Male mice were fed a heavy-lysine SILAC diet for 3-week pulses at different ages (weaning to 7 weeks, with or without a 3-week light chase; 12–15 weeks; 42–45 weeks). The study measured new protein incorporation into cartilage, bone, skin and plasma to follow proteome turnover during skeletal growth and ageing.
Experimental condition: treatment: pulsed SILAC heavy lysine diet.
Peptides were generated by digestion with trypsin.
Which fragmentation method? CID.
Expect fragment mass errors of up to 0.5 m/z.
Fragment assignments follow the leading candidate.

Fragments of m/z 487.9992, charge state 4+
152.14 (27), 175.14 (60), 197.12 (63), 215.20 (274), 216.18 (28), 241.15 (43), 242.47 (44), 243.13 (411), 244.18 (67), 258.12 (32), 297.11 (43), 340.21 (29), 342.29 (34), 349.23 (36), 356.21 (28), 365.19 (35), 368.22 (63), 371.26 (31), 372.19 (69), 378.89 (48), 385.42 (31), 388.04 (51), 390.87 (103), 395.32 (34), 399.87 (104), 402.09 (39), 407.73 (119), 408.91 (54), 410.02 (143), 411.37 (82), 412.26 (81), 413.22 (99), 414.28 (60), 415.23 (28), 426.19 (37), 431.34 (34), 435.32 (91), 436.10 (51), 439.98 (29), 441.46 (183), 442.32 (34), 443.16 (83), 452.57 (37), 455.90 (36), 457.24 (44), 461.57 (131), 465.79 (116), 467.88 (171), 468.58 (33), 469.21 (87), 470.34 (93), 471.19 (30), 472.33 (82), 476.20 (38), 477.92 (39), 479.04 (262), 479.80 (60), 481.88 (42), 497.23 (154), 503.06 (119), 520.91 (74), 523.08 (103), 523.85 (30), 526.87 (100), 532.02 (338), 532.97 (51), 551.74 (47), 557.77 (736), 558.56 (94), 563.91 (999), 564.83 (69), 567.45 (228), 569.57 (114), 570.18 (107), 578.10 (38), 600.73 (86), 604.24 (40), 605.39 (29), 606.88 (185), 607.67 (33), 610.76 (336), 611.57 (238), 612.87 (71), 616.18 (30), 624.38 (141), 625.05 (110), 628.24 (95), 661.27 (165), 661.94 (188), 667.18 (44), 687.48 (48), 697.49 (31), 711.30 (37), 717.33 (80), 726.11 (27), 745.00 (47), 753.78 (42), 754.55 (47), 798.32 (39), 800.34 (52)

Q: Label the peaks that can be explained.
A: 243.13: b2, 532.02: y8++, 610.76: y10++, 215.20: a2, 567.45: y9++, 441.46: y11+++, 467.88: y7++, 661.27: y11++, 407.73: y10+++, 399.87: b9-H2O++, 526.87: y15+++, 413.22: y3-H2O, 628.24: b7, 435.32: b10-H2O++ or y11-H2O+++, 443.16: b4, 411.37: y6++, 372.19: b3, 175.14: y1, 431.34: y3

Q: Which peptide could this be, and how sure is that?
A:
- LEEAGGATSAQIEM[+15.9949]NKKR (confident, 99%)